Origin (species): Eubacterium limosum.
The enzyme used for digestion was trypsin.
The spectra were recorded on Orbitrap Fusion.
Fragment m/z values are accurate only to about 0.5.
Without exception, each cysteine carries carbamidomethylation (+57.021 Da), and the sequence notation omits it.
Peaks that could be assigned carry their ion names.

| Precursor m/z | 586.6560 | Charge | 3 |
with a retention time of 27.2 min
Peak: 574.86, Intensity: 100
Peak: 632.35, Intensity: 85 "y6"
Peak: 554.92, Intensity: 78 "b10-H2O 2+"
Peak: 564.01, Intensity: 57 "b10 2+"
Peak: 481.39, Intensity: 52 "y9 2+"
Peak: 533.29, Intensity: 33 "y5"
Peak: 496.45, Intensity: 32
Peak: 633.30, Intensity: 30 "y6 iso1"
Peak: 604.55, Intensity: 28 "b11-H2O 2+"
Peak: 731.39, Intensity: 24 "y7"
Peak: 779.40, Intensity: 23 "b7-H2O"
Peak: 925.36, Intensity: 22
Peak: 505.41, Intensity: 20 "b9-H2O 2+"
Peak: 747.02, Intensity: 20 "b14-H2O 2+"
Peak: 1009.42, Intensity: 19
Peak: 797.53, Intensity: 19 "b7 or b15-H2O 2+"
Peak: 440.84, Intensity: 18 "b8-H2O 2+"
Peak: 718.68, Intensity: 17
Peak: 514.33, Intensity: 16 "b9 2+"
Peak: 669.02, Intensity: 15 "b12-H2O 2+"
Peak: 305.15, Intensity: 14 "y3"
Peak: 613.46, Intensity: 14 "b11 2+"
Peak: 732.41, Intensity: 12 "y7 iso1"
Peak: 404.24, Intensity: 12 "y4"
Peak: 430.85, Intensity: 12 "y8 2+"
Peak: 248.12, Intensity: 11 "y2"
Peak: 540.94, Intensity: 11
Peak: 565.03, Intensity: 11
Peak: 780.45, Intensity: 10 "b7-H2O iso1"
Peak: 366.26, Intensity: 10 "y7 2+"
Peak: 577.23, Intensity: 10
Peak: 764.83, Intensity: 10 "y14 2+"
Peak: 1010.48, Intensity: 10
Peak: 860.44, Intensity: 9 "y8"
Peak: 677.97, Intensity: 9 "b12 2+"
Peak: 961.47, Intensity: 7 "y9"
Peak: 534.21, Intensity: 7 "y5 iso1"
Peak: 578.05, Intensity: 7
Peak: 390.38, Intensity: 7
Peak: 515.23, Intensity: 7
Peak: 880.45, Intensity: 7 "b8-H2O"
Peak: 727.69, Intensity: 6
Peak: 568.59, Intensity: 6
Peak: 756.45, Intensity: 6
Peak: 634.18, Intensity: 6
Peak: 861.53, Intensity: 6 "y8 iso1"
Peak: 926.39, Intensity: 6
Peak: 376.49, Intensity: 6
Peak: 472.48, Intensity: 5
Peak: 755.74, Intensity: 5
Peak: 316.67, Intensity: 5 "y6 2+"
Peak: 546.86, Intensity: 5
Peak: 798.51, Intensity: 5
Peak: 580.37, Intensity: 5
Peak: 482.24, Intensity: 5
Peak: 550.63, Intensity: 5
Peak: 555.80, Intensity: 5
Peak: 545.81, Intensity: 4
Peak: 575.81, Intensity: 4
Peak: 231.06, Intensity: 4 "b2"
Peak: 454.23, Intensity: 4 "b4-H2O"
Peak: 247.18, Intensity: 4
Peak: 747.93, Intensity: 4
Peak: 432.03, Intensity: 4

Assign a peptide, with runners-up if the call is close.
ETIKEPVTEVVEVGTK
Est. probability: 99%

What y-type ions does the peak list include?
y2, y3, y4, y5, y6, y7, y8, y9 and y14.

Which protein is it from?
G5 domain-containing protein (PTZ04_07175, A0ABT5UMX3), residues 298 to 313; it is shared, with other genes numbering 2.